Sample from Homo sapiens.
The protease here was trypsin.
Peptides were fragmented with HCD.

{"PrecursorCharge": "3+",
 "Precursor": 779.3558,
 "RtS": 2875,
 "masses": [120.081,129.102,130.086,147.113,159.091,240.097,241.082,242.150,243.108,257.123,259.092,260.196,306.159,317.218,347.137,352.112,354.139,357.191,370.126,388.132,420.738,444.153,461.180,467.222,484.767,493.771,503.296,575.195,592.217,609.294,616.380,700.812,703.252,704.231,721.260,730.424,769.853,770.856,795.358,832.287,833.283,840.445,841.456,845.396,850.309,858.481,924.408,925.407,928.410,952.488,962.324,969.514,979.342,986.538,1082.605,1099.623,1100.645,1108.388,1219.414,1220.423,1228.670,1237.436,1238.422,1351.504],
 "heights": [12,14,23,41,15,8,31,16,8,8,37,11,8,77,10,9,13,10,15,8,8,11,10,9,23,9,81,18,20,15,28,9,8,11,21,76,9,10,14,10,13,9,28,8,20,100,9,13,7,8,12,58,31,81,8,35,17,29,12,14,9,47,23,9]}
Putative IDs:
1. AAGM[+15.9949]NMEEEEELQQNLWGLK: 99%
Theoretical neutral mass: 2335.0460 Da | Taxon: Homo sapiens | Residues the ladder does not order: A1-M4
Peak identities: {"y1-H2O": 129.102, "y1-NH3": 130.086, "y1": 147.113, "immonium W": 159.091, "int. EE-H2O": 241.082, "int. LQ": 242.150, "int. QN": 243.108, "int. QQ": 257.123, "int. EE": 259.092, "y2": 260.196, "y3": 317.218, "b4": 347.137, "int. LWG": 357.191, "int. EEE-H2O": 370.126, "int. EEE": 388.132, "b5-NH3": 444.153, "b5": 461.180, "y8^2+": 493.771, "y4": 503.296, "b6-NH3": 575.195, "b6": 592.217, "y5": 616.380, "b7-H2O": 703.252, "b7-NH3": 704.231, "b7": 721.260, "y6": 730.424, "b8-H2O": 832.287, "b8-NH3": 833.283, "y7-NH3": 841.456, "b8": 850.309, "y7": 858.481, "b9-NH3": 962.324, "y8-NH3": 969.514, "b9": 979.342, "y8": 986.538, "y9-NH3": 1082.605, "y9": 1099.623, "b10": 1108.388, "b11-H2O": 1219.414, "b11-H2O isotope": 1220.423, "y10": 1228.670, "b11": 1237.436}